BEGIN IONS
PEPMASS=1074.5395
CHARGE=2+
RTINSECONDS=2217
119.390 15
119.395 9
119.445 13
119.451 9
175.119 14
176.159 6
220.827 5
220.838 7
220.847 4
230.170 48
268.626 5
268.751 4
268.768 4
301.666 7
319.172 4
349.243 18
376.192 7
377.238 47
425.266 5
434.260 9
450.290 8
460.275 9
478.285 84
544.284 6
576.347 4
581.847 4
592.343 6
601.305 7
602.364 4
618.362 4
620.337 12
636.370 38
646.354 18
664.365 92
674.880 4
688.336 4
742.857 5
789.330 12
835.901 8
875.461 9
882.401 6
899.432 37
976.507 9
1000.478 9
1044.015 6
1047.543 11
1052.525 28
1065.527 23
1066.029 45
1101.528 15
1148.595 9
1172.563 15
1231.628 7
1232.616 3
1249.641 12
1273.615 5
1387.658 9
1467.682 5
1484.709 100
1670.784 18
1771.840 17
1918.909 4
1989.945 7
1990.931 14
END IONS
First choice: [TMT6plex]-FTWPNTATTPNSGPAGGSR (secure, 99%)
Calculated mass: 2147.0599 Da; Precursor mass error: +2.1 ppm; Bond coverage: 15 of 18; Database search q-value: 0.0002; Order taken from the database: P10-N11, P14-A15, G17-S18
Peak identities:
1484.709	y16
664.365	b3
478.285	b2
230.170	whole tag
377.238	b1
1066.029	parent-NH3 2+
636.370	a3
899.432	y10
1065.527	parent-H2O 2+
1670.784	y17
349.243	a1
646.354	b3-H2O
1771.840	y18
1172.563	y13
1101.528	y12
175.119	y1
1249.641	b9
1047.543	b7
1000.478	y11
1148.595	b8
1387.658	y15
460.275	b2-H2O
875.461	b5
976.507	b6
450.290	a2
835.901	y17 2+
376.192	y4
601.305	y7
1231.628	b9-H2O
544.284	y6
882.401	y10-NH3
742.857	y16 2+
1467.682	y16-NH3
1273.615	y14
319.172	y3
688.336	y8
1232.616	b9-NH3

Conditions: Sample from Oceanidesulfovibrio marinus. Experimental condition: run type: fraction series; strain: CS1; material: cells. enzyme=trypsin. Instrument and fragmentation method: Q Exactive Plus, HCD.